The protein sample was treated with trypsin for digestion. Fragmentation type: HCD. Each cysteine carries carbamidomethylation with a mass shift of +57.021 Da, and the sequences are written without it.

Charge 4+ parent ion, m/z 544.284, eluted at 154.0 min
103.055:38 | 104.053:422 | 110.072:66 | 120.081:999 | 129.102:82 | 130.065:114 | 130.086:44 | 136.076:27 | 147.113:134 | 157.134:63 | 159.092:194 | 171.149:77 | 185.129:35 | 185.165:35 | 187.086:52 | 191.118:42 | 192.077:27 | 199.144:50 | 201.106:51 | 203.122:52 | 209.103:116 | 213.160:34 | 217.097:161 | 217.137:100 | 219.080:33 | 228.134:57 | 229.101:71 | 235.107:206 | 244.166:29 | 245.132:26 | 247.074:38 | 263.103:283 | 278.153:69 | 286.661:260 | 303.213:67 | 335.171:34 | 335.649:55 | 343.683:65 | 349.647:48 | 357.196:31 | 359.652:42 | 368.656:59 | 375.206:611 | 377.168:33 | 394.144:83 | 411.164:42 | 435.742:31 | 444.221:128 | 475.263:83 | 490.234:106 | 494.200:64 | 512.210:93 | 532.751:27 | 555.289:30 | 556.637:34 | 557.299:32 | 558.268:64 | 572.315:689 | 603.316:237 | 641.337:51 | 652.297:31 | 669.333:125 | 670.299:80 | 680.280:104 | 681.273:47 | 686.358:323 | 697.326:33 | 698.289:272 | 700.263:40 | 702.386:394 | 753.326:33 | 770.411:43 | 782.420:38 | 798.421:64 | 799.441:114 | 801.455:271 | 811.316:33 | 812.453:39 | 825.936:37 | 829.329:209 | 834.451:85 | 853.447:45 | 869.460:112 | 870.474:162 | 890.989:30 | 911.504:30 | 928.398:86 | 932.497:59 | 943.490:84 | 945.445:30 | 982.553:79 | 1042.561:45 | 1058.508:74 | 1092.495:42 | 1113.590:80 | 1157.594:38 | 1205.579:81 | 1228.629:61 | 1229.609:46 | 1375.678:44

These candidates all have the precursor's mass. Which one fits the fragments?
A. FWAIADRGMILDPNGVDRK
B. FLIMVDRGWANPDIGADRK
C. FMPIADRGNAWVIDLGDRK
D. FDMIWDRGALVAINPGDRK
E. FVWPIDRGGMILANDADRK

Answer: D (FDMIWDRGALVAINPGDRK).

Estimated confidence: 99%
Peak identities:
- y1, 147.113
- y2, 303.213
- y4, 475.263
- y4^3, 159.092
- y5, 572.315
- y5^2, 286.661
- y6, 686.358
- y6^2, 343.683
- y7, 799.441
- y8, 870.474
- y8^2, 435.742
- y15^2, 834.451
- y15^3, 556.637
- y16^2, 890.989
- b2, 263.103
- b3, 394.144
- b9, 1092.495
- b10, 1205.579
- b12, 1375.678
- y1-H2O, 129.102
- y1-NH3, 130.086
- y5-NH3, 555.289
- y6-NH3, 669.333
- y6-NH3^2, 335.171
- y7-NH3, 782.420
- y8-NH3, 853.447
- y15-NH3^2, 825.936
- a2, 235.107
- internal AL-CO, 157.134
- internal AL, 185.129
- internal LV-CO, 185.165
- internal LV, 213.160
- internal MI-CO, 217.137
- internal DM-CO, 219.080
- internal IN, 228.134
- internal MI, 245.132
- internal DM, 247.074
- imm M, 104.053
- imm F, 120.081
Probably mixed in: AHSDTWMVVLDPMK, 3+, precursor 543.93. Ions: b2 209.103, y2 278.153, y3 375.206, b4 411.164, y4 490.234, b5 512.210, y5 603.316, b6 698.289, y6 702.386, y7 801.455, b7 829.329, b8 928.398, y8 932.497